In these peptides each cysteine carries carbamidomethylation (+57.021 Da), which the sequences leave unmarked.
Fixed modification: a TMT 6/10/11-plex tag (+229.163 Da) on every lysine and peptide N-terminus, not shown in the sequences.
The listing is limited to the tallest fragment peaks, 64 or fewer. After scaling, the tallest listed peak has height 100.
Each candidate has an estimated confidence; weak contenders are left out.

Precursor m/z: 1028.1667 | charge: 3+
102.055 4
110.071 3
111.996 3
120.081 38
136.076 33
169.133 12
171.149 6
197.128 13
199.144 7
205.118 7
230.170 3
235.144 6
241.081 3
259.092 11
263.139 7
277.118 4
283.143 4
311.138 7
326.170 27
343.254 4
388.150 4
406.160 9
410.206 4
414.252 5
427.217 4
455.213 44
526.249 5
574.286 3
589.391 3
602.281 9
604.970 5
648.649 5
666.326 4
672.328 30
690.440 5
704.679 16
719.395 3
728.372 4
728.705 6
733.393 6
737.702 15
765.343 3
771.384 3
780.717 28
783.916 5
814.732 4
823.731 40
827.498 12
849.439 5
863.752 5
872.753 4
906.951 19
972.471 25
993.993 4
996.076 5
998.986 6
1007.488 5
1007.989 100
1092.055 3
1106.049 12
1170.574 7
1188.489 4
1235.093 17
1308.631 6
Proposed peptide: LVFTHPFEAGHTMDMAPVEEFYVVS
Posterior probability: 99%
Intensity explained: 71%; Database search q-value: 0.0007; Source protein: DUF4198 domain-containing protein (DQK91_18590, A0A6P1ZCS2); Residues: 42-66; Taxon: Oceanidesulfovibrio marinus; Neutral mass: 3081.478 Da; Termini: one end was not made by the enzyme
Peak labels: {"imm. E": 102.055, "imm. H": 110.071, "imm. F": 120.081, "imm. Y": 136.076, "int PV-CO": 169.133, "int VV-CO": 171.149, "int PV": 197.128, "int VV": 199.144, "y2+": 205.118, "cleaved tag": 230.170, "int YV-CO": 235.144, "int EE-H2O": 241.081, "int EE": 259.092, "int YV": 263.139, "int FE": 277.118, "int FY-CO": 283.143, "int FY": 311.138, "int PVE": 326.170, "b1+": 343.254, "int EEF-H2O": 388.150, "int EEF": 406.160, "int FYV": 410.206, "b5++": 414.252, "int PVEE": 455.213, "b3+": 589.391, "int PVEEF": 602.281, "b4+": 690.440, "b11++": 733.393, "int PVEEFY": 765.343, "b12++": 783.916, "b5+": 827.498, "b13++": 849.439, "b14++": 906.951, "b15++": 972.471, "b16-H2O++": 998.986, "b16++": 1007.989, "b18++": 1106.049, "b19++": 1170.574, "b20++": 1235.093, "b21++": 1308.631}

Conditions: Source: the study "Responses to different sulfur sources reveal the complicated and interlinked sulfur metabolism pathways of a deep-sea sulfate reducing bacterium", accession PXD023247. Derived from Oceanidesulfovibrio marinus. Sample conditions: run type: fraction series; strain: CS1; material: cells. The sample was digested using trypsin. Precursors were fragmented using HCD; instrument: Q Exactive Plus.